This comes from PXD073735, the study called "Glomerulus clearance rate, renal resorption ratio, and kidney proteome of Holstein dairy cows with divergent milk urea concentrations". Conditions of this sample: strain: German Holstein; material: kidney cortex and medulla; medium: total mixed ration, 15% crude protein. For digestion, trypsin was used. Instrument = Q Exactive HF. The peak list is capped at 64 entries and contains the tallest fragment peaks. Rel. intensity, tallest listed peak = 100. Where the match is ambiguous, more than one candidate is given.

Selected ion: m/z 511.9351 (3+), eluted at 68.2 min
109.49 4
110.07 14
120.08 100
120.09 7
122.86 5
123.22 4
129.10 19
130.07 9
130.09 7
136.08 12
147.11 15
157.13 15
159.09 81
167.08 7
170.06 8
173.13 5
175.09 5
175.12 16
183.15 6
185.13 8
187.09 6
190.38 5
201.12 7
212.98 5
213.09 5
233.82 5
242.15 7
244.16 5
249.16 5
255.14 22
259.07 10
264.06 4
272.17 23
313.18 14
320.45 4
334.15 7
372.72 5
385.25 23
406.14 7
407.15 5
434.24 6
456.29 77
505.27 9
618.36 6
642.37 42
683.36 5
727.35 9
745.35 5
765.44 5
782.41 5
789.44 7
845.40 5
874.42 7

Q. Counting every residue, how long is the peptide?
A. Number of residues: 14.

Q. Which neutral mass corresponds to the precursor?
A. 1532.783 Da, the result of (m/z minus 1.00728) times 3.

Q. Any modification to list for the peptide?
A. Yes. Mods: oxidation on M4.

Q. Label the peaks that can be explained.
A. 175.12 [y1] | 272.17 [y2] | 385.25 [y3] | 456.29 [y4] | 642.37 [y5] | 789.44 [y6] | 185.13 [b2] | 242.15 [b3] | 745.35 [b8] | 255.14 [y2-NH3] | 313.18 [y5-NH3^2+] | 727.35 [b8-H2O] | 874.42 [b9-H2O] | 157.13 [a2] | 334.15 [int FW] | 120.08 [imm(F)] | 159.09 [imm(W)]

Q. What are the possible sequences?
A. ALGM(+15.99)TPSAFWALPR (confident, 99%)

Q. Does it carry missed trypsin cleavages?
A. Count: 0.